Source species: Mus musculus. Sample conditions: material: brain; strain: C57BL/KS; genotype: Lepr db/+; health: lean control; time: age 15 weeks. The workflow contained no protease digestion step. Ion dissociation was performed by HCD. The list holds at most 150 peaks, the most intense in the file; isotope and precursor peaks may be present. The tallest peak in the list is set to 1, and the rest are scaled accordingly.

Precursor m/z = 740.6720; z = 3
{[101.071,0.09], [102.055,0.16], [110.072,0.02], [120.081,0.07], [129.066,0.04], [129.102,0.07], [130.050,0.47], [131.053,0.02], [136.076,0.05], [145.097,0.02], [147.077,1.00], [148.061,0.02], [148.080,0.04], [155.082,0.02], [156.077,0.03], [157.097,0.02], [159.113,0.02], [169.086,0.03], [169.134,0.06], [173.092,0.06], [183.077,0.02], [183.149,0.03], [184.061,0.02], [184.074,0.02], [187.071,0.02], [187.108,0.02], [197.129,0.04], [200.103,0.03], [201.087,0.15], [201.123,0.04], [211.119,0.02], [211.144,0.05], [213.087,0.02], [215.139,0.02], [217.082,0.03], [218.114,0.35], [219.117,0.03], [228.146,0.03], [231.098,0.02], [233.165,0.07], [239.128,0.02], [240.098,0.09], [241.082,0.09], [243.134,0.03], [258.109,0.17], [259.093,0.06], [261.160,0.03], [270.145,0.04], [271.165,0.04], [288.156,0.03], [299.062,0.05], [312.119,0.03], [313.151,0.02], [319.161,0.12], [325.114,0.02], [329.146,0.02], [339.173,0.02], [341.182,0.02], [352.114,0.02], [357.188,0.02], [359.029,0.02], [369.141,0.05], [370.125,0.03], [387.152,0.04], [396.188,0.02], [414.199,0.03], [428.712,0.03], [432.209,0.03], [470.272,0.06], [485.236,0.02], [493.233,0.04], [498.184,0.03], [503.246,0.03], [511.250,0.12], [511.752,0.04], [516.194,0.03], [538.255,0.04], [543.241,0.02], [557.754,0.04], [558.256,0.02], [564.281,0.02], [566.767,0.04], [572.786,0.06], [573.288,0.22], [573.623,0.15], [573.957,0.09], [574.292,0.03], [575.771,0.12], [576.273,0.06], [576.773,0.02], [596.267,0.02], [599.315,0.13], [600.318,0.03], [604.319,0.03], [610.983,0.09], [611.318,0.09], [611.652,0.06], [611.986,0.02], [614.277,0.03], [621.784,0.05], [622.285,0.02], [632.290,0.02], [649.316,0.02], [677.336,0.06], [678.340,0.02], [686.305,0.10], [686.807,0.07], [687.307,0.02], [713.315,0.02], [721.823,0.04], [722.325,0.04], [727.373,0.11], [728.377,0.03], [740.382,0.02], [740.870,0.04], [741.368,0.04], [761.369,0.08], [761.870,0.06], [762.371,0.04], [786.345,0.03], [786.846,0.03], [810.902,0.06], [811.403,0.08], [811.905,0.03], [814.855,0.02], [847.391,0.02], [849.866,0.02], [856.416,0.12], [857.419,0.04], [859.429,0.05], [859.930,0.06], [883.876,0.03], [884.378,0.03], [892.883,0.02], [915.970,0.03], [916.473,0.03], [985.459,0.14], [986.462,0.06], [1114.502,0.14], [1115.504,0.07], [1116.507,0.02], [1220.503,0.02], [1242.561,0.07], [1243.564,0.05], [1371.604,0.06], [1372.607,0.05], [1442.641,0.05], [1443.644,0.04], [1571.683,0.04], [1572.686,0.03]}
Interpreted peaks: 147.077: y_1 +Q, 218.114: y_2 +A, 319.161: y_3 +T, 649.316: y_7, 228.146: b_2 +AR, 357.188: b_3 +E, 470.272: b_4 +L, 599.315: b_5 +E, 727.373: b_6 +Q, 856.416: b_7 +E, 428.712: b_7++, 985.459: b_8 +E, 493.233: b_8++, 1114.502: b_9 +E, 557.754: b_9++, 1242.561: b_10 +Q, 621.784: b_10++, 1371.604: b_11 +E, 686.305: b_11++, 1442.641: b_12 +A, 721.823: b_12++, 1571.683: b_13 +E, 786.345: b_13++, 814.855: b_14++ +G, 129.066: y_1-H2O, 130.050: y_1-NH3, 200.103: y_2-H2O, 201.087: y_2-NH3, 632.290: y_7-NH3, 211.119: b_2-NH3, 713.315: b_12-NH3++, 849.866: b_15-NH3++, 892.883: b_16-H2O++, 145.097: int(TA-CO), 155.082: int(TA-H2O), 159.113: int(SV-CO), 173.092: int(TA), 187.071: int(EG), 187.108: int(SV), 201.123: int(VT), 215.139: int(EL-CO), 231.098: int(EE-CO), 240.098: int(EQ-H2O), 241.082: int(EE-H2O), 243.134: int(EL), 258.109: int(EQ), 259.093: int(EE), 270.145: int(SVT-H2O), 288.156: int(SVT), 329.146: int(QEA), 369.141: int(EQE-H2O), 387.152: int(EQE), 516.194: int(EQEE), 101.071: imm. Q, 102.055: imm. E, 131.053: y_1-NH3 13C, 148.080: y_1 13C, 219.117: y_2 13C, 558.256: b_9++ 13C, 600.318: b_5 13C, 622.285: b_10++ 13C, 686.807: b_11++ 13C, 687.307: b_11++ 13C2, 722.325: b_12++ 13C, 728.377: b_6 13C, 786.846: b_13++ 13C, 857.419: b_7 13C, 986.462: b_8 13C, 1115.504: b_9 13C, 1116.507: b_9 13C2, 1243.564: b_10 13C, 1372.607: b_11 13C, 1443.644: b_12 13C, 1572.686: b_13 13C
Possible identities:
  ARELEQEEEQEAEGSSVTAQ (99%)
Modified residues: none
Chemical formula: C88H142N26O41
Theoretical neutral mass: 2218.9826 Da
Mass error: +5.2 ppm
Bond coverage: 16 of 19
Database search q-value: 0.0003
Source protein: Calcitonin gene-related peptide 1 (Calca, Q99JA0)
Taxon: Mus musculus
Observed mass: 2218.994 Da